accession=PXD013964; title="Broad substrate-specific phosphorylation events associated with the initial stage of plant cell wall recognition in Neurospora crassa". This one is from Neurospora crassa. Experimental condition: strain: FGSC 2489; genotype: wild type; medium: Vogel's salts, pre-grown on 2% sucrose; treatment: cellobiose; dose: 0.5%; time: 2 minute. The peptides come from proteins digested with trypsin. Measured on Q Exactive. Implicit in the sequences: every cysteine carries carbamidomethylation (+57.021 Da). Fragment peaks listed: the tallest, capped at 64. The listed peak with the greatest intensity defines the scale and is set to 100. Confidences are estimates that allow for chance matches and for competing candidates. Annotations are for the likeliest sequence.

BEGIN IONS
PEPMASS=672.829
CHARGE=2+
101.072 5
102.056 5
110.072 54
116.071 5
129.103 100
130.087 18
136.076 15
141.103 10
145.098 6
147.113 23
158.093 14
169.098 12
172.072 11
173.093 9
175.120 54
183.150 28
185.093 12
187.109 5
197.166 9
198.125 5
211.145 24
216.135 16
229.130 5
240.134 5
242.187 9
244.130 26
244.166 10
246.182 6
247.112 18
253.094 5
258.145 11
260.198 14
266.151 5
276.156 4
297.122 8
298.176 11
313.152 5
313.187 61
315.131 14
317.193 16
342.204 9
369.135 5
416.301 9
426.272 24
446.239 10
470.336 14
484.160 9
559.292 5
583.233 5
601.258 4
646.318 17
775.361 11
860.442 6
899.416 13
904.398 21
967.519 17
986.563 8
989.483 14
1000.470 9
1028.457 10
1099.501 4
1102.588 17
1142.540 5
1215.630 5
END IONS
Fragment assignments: 175.12 = y1 +R; 317.19 = y3 +AA; 446.24 = y4 +E; 646.32 = y6 +AE; 775.36 = y7 +E; 904.40 = y8 +E; 172.07 = b2 +GN; 899.42 = b8; 1028.46 = b9 +E; 1099.50 = b10 +A; 158.09 = y1-NH3; 229.13 = y2-NH3; 1000.47 = a9; 102.06 = Imm-E
Likeliest peptide: GNLREEAEEAAR (0.99)
Modified residues: none
Theoretical neutral mass: 1343.6430 Da
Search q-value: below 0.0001
Protein match: Heterogeneous nuclear ribonucleoprotein HRP1 (NCU17030, V5ILZ5)
Position in protein: 328-339
Taxon: Neurospora crassa
Measured neutral mass: 1343.643 Da